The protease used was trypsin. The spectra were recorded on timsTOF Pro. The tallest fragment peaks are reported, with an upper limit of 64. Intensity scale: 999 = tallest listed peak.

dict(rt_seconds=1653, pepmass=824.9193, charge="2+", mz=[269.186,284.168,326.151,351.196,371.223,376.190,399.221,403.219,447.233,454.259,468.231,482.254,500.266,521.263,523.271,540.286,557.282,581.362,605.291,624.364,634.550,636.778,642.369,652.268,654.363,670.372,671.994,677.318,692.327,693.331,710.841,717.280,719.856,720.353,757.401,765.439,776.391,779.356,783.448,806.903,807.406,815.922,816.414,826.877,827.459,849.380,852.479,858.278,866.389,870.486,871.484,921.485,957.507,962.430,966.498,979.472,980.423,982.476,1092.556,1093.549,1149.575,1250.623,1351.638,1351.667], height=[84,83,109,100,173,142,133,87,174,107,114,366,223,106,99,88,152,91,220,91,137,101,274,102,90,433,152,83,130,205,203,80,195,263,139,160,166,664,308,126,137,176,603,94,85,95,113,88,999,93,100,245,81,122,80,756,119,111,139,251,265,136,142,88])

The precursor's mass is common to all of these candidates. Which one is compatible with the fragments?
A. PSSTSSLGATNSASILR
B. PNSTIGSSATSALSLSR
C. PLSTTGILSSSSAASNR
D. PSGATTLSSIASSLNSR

Best fit: C

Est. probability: 0.99
Peak labels:
| m/z | ion |
|---|---|
| 376.190 | y3 +SNR |
| 605.291 | y6 +SAA |
| 692.327 | y7 +S |
| 779.356 | y8 +S |
| 866.389 | y9 +S |
| 979.472 | y10 +L |
| 1092.556 | y11 +I |
| 1149.575 | y12 +G |
| 1250.623 | y13 +T |
| 1351.667 | y14 +T |
| 719.856 | y15^2 +S |
| 776.391 | y16^2 +L |
| 399.221 | b4 |
| 500.266 | b5 +T |
| 557.282 | b6 +G |
| 670.372 | b7 +I |
| 783.448 | b8 +L |
| 870.486 | b9 +S |
| 957.507 | b10 +S |
| 710.841 | y15-H2O^2 |
| 482.254 | b5-H2O |
| 765.439 | b8-H2O |
| 852.479 | b9-H2O |
| 371.223 | a4 |
| 815.922 | precursor-H2O^2 |
| 816.414 | precursor-NH3^2 |
| 720.353 | y15^2+i |
| 871.484 | b9+i |